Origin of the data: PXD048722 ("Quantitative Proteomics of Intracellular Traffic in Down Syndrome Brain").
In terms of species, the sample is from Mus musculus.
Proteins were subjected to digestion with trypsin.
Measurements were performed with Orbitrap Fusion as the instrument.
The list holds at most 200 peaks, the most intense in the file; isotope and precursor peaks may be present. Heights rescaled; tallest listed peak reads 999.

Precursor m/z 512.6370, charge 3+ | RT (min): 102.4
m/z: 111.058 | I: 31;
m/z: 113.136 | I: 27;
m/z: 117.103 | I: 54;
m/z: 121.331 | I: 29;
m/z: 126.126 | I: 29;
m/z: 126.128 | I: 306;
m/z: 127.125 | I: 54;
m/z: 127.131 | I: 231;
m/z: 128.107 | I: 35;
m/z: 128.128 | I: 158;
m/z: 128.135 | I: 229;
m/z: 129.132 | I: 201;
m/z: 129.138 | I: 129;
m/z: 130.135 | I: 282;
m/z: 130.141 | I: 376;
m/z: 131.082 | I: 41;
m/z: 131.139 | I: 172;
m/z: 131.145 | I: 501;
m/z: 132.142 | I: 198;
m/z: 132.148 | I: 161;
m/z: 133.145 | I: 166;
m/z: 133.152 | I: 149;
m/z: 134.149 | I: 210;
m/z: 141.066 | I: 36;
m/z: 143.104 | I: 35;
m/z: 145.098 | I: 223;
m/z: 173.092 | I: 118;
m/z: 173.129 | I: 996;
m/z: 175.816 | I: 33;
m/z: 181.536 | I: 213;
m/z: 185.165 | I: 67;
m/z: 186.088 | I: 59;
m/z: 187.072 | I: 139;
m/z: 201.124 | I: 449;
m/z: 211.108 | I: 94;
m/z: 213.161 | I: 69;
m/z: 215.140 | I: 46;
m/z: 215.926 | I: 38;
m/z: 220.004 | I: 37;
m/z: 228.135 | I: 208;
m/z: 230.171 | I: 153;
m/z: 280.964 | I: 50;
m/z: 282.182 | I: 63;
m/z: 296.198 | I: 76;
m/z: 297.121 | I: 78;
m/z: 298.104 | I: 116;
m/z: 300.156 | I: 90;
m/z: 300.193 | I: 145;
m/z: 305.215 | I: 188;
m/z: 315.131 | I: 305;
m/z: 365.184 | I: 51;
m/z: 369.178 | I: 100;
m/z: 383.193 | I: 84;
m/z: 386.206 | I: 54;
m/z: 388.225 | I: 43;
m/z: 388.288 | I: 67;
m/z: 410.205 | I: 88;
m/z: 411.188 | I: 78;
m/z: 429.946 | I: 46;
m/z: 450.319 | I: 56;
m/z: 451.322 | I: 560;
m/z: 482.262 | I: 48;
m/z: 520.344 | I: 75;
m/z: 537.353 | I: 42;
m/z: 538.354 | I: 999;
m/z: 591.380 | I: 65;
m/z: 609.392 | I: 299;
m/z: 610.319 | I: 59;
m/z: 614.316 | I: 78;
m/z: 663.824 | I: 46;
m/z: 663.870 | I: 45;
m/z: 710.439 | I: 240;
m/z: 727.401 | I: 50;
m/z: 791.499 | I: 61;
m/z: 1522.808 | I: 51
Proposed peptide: SLVQGELVTASK[TMTpro] - 99%
Mods: a TMTpro tag on K12
Chemical formula: C61[13C]7H119N15[15N]2O22
Explained intensity: 81%
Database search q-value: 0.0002
From protein: Alpha-adducin (Add1, Q9QYC0)
Residues: 532-543
Protein's organism: Mus musculus
Neutral mass: 1534.889 Da
Residues whose order the peaks leave open: S1-L2, Q4-E6
Assigned peaks:
y1	451.322
y2	538.354
y3	609.392
y4	710.439
b2	201.124
b3	300.193
b6	614.316
b7	727.401
y2-H2O	520.344
y3-H2O	591.380
y5-H2O	791.499
b3-H2O	282.182
a2	173.129
internal TA-CO	145.098
internal TA	173.092
internal LV-CO	185.165
internal QG	186.088
internal GE	187.072
internal LV	213.161
internal VQ	228.135
internal QGE-H2O	297.121
internal GEL	300.156
internal QGE	315.131
whole tag	305.215
reporter ion	126.126
reporter ion	126.128
reporter ion	127.125
reporter ion	127.131
reporter ion	128.128
reporter ion	128.135
reporter ion	129.132
reporter ion	129.138
reporter ion	130.135
reporter ion	130.141
reporter ion	131.139
reporter ion	131.145
reporter ion	132.142
reporter ion	132.148
reporter ion	133.145
reporter ion	133.152
reporter ion	134.149